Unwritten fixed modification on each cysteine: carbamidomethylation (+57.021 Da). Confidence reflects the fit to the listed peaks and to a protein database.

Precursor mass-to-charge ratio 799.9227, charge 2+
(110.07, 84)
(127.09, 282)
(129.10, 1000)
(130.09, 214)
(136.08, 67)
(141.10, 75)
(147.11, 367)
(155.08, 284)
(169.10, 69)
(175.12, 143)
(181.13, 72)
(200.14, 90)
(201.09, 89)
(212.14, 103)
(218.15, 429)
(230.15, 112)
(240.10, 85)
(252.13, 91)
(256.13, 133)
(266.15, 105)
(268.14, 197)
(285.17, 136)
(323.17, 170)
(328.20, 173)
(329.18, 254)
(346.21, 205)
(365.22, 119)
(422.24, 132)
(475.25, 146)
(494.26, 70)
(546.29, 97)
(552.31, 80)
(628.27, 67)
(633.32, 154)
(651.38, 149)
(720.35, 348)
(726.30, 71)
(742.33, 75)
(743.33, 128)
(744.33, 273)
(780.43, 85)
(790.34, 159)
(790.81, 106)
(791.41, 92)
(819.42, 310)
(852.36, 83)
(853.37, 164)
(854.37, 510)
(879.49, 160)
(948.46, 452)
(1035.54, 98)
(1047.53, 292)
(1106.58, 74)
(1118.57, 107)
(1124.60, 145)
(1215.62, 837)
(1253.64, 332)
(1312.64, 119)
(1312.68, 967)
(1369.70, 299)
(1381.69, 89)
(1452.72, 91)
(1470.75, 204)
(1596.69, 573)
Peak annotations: 147.11 is y(1) | 218.15 is y(2) | 346.21 is y(3) | 475.25 is y(4) | 546.29 is y(5) | 633.32 is y(6) | 720.35 is y(7) | 819.42 is y(8) | 948.46 is y(9) | 1047.53 is y(10) | 1118.57 is y(11) | 1215.62 is y(12) | 1312.68 is y(13) | 1369.70 is y(14) | 1470.75 is y(15) | 230.15 is b(2) | 552.31 is b(6) | 651.38 is b(7) | 780.43 is b(8) | 879.49 is b(9) | 1124.60 is b(12) | 1253.64 is b(13) | 1381.69 is b(14) | 1452.72 is b(15) | 129.10 is y(1)-H2O | 130.09 is y(1)-NH3 | 200.14 is y(2)-H2O | 328.20 is y(3)-H2O | 329.18 is y(3)-NH3 | 212.14 is b(2)-H2O | 1035.54 is b(11)-H2O | 1106.58 is b(12)-H2O | 791.41 is precursor-NH3^2 | 127.09 is int GP-CO | 141.10 is int PA-CO | 155.08 is int GP | 169.10 is int PA | 201.09 is int AE | 252.13 is int GPP | 256.13 is int TGP | 266.15 is int PPA | 323.17 is int GPPA | 365.22 is int PPAV | 494.26 is int PPAVE
Proposed peptide: KTGPPAVEVSSAEQAK
How sure: 99%
Molecular formula: C68H115N19O25; Precursor mass error: -0.2 ppm; Backbone bonds with an ion: 15 of 15; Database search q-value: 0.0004; Measured neutral mass: 1597.831 Da; Order not shown by the fragments: none

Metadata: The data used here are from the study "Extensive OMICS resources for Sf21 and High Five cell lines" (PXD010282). Species in the dataset: Spodoptera frugiperda and Trichoplusia ni. Conditions of this sample: strain: Sf21; material: cells; extract: tryptic peptides, high pH reversed-phase prefractionated; method: MaxQuant Andromeda peak list, HCD FTMS. Protein digestion was performed with trypsin. Charge deconvolution was applied to those fragments whose charge was readable.